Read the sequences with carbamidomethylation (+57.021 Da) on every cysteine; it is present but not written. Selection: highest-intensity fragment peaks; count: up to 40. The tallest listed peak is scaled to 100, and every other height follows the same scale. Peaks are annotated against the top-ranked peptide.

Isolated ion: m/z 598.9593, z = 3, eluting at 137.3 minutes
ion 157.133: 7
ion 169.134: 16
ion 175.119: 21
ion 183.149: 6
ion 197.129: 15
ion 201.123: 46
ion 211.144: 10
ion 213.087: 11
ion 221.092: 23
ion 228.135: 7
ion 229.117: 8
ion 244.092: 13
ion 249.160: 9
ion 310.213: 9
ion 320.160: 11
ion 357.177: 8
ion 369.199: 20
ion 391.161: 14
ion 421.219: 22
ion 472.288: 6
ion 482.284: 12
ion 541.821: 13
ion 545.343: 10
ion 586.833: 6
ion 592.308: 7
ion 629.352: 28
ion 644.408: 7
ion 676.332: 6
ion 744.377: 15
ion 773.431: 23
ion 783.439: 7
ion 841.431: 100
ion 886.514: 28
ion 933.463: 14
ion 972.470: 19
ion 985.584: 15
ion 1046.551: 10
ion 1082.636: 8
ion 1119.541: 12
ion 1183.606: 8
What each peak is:
| m/z | ion |
|---|---|
| 175.119 | y_1 |
| 369.199 | y_3 |
| 482.284 | y_4 |
| 629.352 | y_5 |
| 744.377 | y_6 |
| 841.431 | y_7 |
| 421.219 | y_7++ |
| 972.470 | y_8 |
| 1119.541 | y_9 |
| 221.092 | b_2 |
| 320.160 | b_3 |
| 676.332 | b_6 |
| 213.087 | int(PD) |
| 228.135 | int(LN) |
| 244.092 | int(NE) |
| 357.177 | int(LNE) |
| 391.161 | int(NEF) |
Best hit: YGVLNEFMPDFLGHR, 0.99
Modified residues: none
Monoisotopic mass: 1793.8559 Da
Matched intensity: 54%
Backbone bonds with an ion: 10 of 14
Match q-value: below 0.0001
Protein match: Hydrogenase large subunit (mbhL1, O66895)
Residues the ladder does not order: Y1-G2, L4-E6, G13-H14

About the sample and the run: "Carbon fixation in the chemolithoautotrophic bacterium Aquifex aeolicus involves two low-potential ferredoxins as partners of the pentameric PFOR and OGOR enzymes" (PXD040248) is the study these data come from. Source species: Aquifex aeolicus. Sample conditions: strain: VF5; material: cells; medium: SME mineral medium with thiosulfate under H2/CO2; time: late exponential phase; extract: total protein extract (5% SDS), S-Trap digestion. The proteins had been digested by trypsin. Which instrument and fragmentation? Q Exactive and HCD.